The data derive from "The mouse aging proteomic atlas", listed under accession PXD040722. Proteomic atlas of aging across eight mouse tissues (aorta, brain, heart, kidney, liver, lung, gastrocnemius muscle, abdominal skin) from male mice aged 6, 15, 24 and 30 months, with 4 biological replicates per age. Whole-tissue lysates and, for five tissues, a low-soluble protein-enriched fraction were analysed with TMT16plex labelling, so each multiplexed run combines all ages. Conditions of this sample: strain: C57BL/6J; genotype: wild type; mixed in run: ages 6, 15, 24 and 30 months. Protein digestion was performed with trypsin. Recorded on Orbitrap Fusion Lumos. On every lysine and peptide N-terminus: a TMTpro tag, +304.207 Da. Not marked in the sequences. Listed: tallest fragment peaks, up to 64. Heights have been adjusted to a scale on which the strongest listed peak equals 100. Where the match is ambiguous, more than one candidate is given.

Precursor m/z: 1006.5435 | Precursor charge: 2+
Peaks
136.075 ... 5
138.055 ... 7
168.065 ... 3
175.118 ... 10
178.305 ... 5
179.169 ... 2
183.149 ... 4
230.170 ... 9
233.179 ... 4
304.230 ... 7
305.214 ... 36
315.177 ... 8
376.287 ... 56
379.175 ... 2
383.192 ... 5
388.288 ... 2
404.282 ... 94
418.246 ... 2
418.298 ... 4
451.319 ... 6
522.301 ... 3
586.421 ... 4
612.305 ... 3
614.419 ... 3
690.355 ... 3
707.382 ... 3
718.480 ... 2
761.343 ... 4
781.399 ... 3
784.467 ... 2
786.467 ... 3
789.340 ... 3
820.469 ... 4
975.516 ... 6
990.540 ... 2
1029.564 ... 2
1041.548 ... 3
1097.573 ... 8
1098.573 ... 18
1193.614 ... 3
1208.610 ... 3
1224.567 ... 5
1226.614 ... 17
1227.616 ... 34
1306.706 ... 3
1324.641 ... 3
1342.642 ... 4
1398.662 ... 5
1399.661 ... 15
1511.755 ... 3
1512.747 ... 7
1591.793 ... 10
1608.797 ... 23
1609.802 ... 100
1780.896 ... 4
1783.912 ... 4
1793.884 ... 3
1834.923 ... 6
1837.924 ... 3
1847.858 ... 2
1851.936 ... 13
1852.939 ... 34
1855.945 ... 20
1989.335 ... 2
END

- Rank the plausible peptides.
  VPLGDEGGYINASFIR [99%]

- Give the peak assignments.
  136.075 -> immonium Y, 175.118 -> y1, 305.214 -> whole tag, 376.287 -> a1, 383.192 -> internal-PLGD, 404.282 -> b1, 418.246 -> y3-NH3, 522.301 -> y4, 586.421 -> a3, 614.419 -> b3, 690.355 -> y6-NH3, 707.382 -> y6, 786.467 -> b5, 820.469 -> y7, 1097.573 -> y10, 1208.610 -> y11-H2O, 1226.614 -> y11, 1398.662 -> y13, 1511.755 -> y14, 1608.797 -> y15

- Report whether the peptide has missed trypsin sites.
  None.

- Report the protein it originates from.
  Tyrosine-protein phosphatase non-receptor type 13 (Ptpn13, Q64512), residues 2221 to 2236.